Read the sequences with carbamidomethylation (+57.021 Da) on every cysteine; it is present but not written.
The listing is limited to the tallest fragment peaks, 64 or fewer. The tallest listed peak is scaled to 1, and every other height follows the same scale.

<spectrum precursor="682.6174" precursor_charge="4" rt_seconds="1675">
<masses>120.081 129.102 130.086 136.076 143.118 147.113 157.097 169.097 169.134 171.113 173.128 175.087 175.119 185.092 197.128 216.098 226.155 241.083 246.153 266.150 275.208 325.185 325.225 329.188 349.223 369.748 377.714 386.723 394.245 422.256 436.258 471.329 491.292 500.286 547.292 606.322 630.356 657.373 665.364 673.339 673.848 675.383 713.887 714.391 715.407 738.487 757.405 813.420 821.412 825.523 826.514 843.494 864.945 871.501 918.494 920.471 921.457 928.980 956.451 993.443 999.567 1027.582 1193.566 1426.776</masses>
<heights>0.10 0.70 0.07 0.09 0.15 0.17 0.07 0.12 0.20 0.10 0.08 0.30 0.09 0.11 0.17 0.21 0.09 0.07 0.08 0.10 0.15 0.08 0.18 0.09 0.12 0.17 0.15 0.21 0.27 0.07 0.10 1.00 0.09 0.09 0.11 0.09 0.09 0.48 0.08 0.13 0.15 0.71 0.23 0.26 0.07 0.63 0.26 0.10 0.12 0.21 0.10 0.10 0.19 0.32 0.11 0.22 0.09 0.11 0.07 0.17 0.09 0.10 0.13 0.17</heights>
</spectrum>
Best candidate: KPPAPPSPVQSQSPSTNW(ox)SPAVPVKK - probable
Elemental formula: C123H195N33O37 | Monoisotopic mass: 2726.4392 Da | Precursor error: +0.5 ppm | Bond coverage: 16 of 25 | Species: Homo sapiens | Observed mass: 2726.440 Da
Fragment assignments: 471.33 -> y4; 675.38 -> b7; 129.10 -> y1-H2O; 738.49 -> y7; 657.37 -> b7-H2O; 871.50 -> b9; 394.25 -> b4; 757.41 -> y14^2; 714.39 -> y13^2 M+1; 713.89 -> y13^2; 920.47 -> y17-NH3^2; 216.10 -> internal-QS; 825.52 -> y8; 386.72 -> b8^2; 169.13 -> internal-PV-CO; 864.95 -> y16^2; 325.23 -> internal-PVK; 369.75 -> y7^2; 197.13 -> internal-PV; 147.11 -> y1; 1426.78 -> y13; 275.21 -> y2; 143.12 -> internal-AV-CO; 377.71 -> b8-H2O^2; 169.10 -> internal-PA; 185.09 -> internal-PS; 928.98 -> y17^2; 547.29 -> internal-PPAPPS; 436.26 -> b9^2; 171.11 -> internal-AV; 266.15 -> internal-PPA; 1027.58 -> y9; 329.19 -> b7-H2O^2; 226.16 -> b2; 491.29 -> b5; 999.57 -> b10; 606.32 -> internal-PPSPVQ; 500.29 -> b10^2; 246.15 -> b5^2; 665.36 -> y12^2; 325.19 -> internal-PVQ; 157.10 -> internal-PS-CO; 130.09 -> y1-NH3

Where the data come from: Organism of origin: Homo sapiens. The proteins were cleaved with trypsin. MS/MS on Orbitrap Exploris 480, fragmentation by HCD.